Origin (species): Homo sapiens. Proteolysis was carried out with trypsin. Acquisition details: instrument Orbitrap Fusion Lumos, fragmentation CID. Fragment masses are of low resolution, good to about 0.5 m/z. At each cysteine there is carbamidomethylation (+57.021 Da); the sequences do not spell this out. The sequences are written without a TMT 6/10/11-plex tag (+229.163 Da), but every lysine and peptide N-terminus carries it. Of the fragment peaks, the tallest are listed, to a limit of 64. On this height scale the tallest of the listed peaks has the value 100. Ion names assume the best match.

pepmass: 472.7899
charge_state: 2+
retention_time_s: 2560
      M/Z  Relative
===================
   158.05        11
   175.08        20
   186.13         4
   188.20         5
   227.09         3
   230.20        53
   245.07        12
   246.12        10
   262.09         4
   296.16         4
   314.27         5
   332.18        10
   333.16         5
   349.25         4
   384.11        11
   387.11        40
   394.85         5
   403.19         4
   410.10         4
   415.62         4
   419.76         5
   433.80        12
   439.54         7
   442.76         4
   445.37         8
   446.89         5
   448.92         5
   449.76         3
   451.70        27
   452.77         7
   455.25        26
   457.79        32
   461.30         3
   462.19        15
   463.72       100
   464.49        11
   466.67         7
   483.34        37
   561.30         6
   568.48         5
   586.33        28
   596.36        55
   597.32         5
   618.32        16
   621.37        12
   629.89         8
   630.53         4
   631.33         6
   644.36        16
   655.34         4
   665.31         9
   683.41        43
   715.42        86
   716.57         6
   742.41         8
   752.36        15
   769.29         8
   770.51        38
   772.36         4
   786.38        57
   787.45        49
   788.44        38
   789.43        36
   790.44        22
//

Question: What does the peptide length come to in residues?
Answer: A total of 7 residues.

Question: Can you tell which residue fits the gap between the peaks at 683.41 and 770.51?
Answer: That is a gap of 87.10, so it matches serine (S) (residue mass 87.03).

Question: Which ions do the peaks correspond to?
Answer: 175.08 (y1+); 262.09 (y2+); 349.25 (y3+); 462.19 (y4+); 561.30 (y5+); 618.32 (y6+); 384.11 (b2+); 483.34 (b3+); 596.36 (b4+); 683.41 (b5+); 770.51 (b6+); 158.05 (y1-NH3+); 245.07 (y2-NH3+); 332.18 (y3-NH3+); 665.31 (b5-H2O+); 752.36 (b6-H2O+); 455.25 (a3+); 742.41 (a6+); 463.72 (prec-H2O++); 597.32 (b4+ iso1)

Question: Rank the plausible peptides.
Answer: PGVLSSR 0.99